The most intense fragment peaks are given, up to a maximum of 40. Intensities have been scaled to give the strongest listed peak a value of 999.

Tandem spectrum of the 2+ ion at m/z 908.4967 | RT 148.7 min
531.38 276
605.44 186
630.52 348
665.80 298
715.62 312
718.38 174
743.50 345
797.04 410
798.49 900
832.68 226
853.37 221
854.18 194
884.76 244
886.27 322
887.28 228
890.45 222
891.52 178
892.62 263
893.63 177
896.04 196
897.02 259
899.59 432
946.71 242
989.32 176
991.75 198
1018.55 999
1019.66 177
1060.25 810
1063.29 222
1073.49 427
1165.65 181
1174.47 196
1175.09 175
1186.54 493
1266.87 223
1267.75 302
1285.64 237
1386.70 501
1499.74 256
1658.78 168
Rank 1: (tmt)-SITVIC(cam)DFYSLIR
Confidence in the match: firm
Next best: nothing close
Elemental formula: C80[13C]4H135N18[15N]O23S
Calculated monoisotopic mass: 1814.9803 Da
Precursor mass error: -0.8 ppm
Cleavages seen: 7 of 12
Protein: Inactive hydroxysteroid dehydrogenase-like protein 1 (HSDL1, Q3SXM5)
Stretches of unproven order: C6-D7, Y9-R13
Peaks accounted for:
1018.55 b7
798.49 y6
1386.70 y11
1186.54 y9
899.59 prec-18^2+
1073.49 y8
630.52 b4
743.50 b5
531.38 b3
1499.74 y12
1285.64 y10
1165.65 b8
1019.66 b7 iso1

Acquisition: Material from Homo sapiens was analysed. Digestion: trypsin. The peptide ions were fragmented by CID; the mass spectrometer was Orbitrap Fusion Lumos. Fragment m/z values are accurate only to about 0.5.